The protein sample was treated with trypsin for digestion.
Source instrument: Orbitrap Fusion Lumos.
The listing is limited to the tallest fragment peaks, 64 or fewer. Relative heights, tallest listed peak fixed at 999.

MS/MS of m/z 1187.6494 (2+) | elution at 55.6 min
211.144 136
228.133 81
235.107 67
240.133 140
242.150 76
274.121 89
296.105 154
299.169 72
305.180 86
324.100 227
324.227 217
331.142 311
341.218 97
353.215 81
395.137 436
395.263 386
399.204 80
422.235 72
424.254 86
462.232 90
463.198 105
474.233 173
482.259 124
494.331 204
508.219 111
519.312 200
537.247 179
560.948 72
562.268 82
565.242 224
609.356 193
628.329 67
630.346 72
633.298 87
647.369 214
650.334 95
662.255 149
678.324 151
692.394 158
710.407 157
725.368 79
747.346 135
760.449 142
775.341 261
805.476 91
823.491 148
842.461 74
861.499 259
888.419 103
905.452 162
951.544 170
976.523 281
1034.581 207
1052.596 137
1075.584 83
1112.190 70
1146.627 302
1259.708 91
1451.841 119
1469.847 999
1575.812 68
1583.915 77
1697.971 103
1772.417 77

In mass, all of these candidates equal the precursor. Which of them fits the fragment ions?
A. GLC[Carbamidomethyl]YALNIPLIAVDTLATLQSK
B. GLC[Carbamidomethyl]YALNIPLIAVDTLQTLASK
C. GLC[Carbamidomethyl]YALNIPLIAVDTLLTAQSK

B
Matched b and y ions stand at 12 for A, 14 for B and 12 for C.

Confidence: 99%
Peak annotations: 305.18 (y(3)), 519.31 (y(5)), 647.37 (y(6)), 760.45 (y(7)), 861.50 (y(8)), 976.52 (y(9)), 1075.58 (y(10)), 1146.63 (y(11)), 1259.71 (y(12)), 1469.85 (y(14)), 331.14 (b(3)), 565.24 (b(5)), 678.32 (b(6)), 905.45 (b(8)), 630.35 (y(6)-17), 1451.84 (y(14)-18), 775.34 (b(7)-17), 888.42 (b(8)-17), 537.25 (a(5)), 650.33 (a(6)), 211.14 (int(IP)), 228.13 (int(LN)), 235.11 (int(YA)), 242.15 (int(LQ)), 274.12 (int(LC[Carbamidomethyl])), 296.11 (int(C[Carbamidomethyl]Y-28)), 299.17 (int(ALN)), 324.10 (int(C[Carbamidomethyl]Y)), 324.23 (int(IPL)), 341.22 (int(LNI)), 395.14 (int(C[Carbamidomethyl]YA)), 395.26 (int(PLIA)), 462.23 (int(YALN)), 494.33 (int(PLIAV)), 508.22 (int(LC[Carbamidomethyl]YA)), 609.36 (int(PLIAVD))